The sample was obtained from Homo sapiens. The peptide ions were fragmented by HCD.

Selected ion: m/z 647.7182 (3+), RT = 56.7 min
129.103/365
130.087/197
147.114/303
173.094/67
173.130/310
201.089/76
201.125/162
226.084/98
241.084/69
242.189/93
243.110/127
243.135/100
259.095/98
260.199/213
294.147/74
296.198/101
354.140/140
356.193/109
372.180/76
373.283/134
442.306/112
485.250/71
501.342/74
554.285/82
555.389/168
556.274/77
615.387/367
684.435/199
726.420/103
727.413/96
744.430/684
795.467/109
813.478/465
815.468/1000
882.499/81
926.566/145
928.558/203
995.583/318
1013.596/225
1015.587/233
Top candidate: KLSLLEELSLAENQLLK 99%
Modifications: none | Calculated monoisotopic mass: 1940.1194 Da | Protein match: Mimecan (OGN, P20774) | Species: Homo sapiens | Precursor neutral mass: 1940.133 Da
Peaks accounted for: y1-H2O (129.10) | y1-NH3 (130.09) | y1 (147.11) | internal AE-CO (173.09) | internal LS-CO (173.13) | internal AE (201.09) | internal LS (201.13) | internal EE-H2O (241.08) | b2 (242.19) | internal NQ (243.11) | internal LE (243.14) | internal EE (259.10) | y2 (260.20) | internal NQL (356.19) | internal LEE (372.18) | y3 (373.28) | b4 (442.31) | y4 (501.34) | b5 (555.39) | y5 (615.39) | b6 (684.44) | y6-H2O (726.42) | y6 (744.43) | b7-H2O (795.47) | b7 (813.48) | y7 (815.47) | b8 (926.57) | y8 (928.56) | b9-H2O (995.58) | b9 (1013.60) | y9 (1015.59)